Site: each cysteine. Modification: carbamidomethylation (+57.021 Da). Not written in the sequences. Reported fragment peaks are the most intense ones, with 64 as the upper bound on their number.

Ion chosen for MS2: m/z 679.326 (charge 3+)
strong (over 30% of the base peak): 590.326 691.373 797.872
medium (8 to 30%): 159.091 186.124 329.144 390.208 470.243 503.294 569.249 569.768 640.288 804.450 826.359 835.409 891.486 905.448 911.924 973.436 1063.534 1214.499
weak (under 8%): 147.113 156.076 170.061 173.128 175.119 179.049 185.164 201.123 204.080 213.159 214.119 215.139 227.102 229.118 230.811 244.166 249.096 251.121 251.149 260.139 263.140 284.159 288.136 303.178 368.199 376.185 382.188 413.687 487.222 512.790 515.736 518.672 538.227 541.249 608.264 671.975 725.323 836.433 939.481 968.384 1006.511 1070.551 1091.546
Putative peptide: CASHLAWFGDSLTSLSQR, probability 0.99
Molecular formula: C88H134N26O28S; Theoretical neutral mass: 2034.9582 Da; Bonds covered: 13 of 17; Protein's organism: Homo sapiens; Order not shown by the fragments: C1-L5
Fragment matches: immonium W (159.091), internal-SL-CO (173.128), y1+ (175.119), internal-SL (201.123), a2+ (204.080), internal-LT (215.139), internal-HL (251.149), y2+ (303.178), y3+ (390.208), b7++ (413.687), b8++ (487.222), y4+ (503.294), b9++ (515.736), b5+ (569.249), y5+ (590.326), b6+ (640.288), y6+ (691.373), y7+ (804.450), b7+ (826.359), y8+ (891.486), b8+ (973.436), y9+ (1006.511), y10+ (1063.534), b11-H2O+ (1214.499)

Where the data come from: This sample is of Homo sapiens origin. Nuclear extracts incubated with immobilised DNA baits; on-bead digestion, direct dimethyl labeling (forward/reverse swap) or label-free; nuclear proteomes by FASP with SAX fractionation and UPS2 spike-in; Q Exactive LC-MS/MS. Fragmentation mode: HCD.